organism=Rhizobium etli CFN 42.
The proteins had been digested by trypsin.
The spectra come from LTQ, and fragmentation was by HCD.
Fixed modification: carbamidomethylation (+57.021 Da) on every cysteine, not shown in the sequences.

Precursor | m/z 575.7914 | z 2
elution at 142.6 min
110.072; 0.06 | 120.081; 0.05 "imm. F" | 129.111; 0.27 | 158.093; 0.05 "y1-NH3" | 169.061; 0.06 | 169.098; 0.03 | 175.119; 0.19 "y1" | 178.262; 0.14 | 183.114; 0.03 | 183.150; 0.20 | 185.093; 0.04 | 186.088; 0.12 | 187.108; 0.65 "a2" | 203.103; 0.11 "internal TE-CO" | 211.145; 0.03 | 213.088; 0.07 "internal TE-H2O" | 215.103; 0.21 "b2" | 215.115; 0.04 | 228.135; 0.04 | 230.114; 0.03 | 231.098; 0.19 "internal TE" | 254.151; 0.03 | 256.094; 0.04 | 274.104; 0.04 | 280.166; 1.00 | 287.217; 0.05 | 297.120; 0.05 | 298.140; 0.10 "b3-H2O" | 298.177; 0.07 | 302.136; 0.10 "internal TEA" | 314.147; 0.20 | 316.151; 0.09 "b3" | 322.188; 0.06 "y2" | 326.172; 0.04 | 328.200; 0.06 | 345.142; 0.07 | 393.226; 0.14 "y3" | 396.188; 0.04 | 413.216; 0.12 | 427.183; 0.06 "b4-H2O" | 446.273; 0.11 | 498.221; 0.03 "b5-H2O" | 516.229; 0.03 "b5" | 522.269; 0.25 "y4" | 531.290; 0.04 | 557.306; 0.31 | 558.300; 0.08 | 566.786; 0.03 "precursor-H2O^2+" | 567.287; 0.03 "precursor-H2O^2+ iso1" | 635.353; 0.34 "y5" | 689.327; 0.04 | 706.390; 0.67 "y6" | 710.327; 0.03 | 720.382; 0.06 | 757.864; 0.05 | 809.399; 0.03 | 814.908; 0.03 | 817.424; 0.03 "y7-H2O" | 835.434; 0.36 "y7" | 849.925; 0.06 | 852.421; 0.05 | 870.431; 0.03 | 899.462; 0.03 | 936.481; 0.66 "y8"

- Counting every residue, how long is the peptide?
  It has 10 residues.

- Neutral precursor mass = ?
  1149.568 Da, where the mass equals 2 times (m/z − 1.00728).

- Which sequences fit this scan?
  DVTEALEAFR
Assignment confidence: 0.99

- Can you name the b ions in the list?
  b2, b3 and b5.